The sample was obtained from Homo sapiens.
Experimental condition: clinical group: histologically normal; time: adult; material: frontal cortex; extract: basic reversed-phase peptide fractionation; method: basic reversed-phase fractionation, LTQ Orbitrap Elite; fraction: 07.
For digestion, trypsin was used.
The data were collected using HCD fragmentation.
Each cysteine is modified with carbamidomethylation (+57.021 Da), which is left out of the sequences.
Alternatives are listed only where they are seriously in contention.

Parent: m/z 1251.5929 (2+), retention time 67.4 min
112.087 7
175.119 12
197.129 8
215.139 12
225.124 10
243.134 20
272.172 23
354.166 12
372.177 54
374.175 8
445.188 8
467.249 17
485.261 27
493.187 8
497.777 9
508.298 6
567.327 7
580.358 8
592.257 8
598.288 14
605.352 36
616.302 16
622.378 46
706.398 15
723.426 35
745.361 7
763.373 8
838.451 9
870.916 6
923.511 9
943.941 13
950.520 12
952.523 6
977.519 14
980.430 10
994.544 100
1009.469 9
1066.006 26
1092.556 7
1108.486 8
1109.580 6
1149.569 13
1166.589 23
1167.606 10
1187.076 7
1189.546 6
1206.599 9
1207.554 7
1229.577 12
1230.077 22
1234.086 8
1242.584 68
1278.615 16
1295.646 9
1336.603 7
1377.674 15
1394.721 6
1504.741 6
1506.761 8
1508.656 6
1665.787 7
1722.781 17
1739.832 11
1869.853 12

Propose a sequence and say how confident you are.
ELELMFGCQVEGDAAETPPRPR
Probability correct: 0.99

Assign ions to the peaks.
112.087	imm R-NH3
175.119	y1
215.139	a2
225.124	b2-H2O
243.134	b2
272.172	y2
354.166	b3-H2O
372.177	b3
374.175	internal-ELM
445.188	internal-GCQV
467.249	b4-H2O
485.261	b4
493.187	internal-FGCQ
508.298	y4-NH3
598.288	b5-H2O
605.352	y5-NH3
616.302	b5
622.378	y5
706.398	y6-NH3
723.426	y6
745.361	b6-H2O
763.373	b6
923.511	y8
943.941	y17^2
977.519	y9-NH3
980.430	b8
994.544	y9
1009.469	y18^2
1066.006	y19^2
1092.556	y10-NH3
1108.486	b9
1109.580	y10
1149.569	y11-NH3
1166.589	y11
1187.076	y21^2
1189.546	b10-H2O
1207.554	b10
1242.584	parent-H2O^2
1278.615	y12-NH3
1295.646	y12
1336.603	b11
1377.674	y13-NH3
1394.721	y13
1504.741	y14-H2O
1508.656	b13
1665.787	y15-NH3
1722.781	y16-NH3
1739.832	y16
1869.853	y17-NH3

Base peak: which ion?
The signal at m/z 994.544 is annotated y9: the last 9 residues (AAETPPRPR), charge 1+.

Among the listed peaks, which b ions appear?
b2, b3, b4, b5, b6, b8, b9, b10, b11 and b13.

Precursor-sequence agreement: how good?
Error in ppm: +1.3 (calculated m/z 1251.5912).

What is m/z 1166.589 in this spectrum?
Ion y11 is the peak at m/z 1166.589: the last 11 residues (GDAAETPPRPR), charge 1+.